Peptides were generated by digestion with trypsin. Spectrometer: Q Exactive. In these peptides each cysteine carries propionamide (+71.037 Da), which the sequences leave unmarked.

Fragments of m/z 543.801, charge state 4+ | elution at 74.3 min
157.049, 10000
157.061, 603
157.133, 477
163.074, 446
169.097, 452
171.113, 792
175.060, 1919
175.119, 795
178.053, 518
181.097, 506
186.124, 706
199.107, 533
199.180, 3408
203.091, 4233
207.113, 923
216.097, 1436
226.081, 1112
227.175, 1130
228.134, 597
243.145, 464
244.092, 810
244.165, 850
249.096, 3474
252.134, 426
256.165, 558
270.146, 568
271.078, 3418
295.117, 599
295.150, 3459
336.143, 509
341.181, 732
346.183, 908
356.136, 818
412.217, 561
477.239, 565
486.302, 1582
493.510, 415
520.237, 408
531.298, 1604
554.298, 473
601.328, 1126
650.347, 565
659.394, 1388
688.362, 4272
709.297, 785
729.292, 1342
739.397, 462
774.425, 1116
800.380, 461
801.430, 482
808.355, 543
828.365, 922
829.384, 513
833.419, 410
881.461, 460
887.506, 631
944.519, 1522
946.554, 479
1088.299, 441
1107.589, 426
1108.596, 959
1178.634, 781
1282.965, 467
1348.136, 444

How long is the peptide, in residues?
Residues: 21.

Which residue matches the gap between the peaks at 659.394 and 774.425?
The peaks are 115.031 apart, matching aspartate (D) with residue mass 115.027.

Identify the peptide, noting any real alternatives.
IINEPTAAALAYGLDKGKGNR
Estimated probability: 99%
Next best: n/a

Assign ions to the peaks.
175.119 [y1 +R] | 346.183 [y3 +GN] | 531.298 [y5 +GK] | 659.394 [y6 +K] | 774.425 [y7 +D] | 887.506 [y8 +L] | 944.519 [y9 +G] | 1107.589 [y10 +Y] | 554.298 [y10(2+)] | 1178.634 [y11 +A] | 227.175 [b2 +II] | 739.397 [b7] | 650.347 [b6-H2O] | 199.180 [a2] | 243.145 [GKG internal] | 252.134 [PTA-H2O internal] | 256.165 [AAL internal] | 270.146 [PTA internal] | 341.181 [PTAA internal] | 412.217 [PTAAA internal]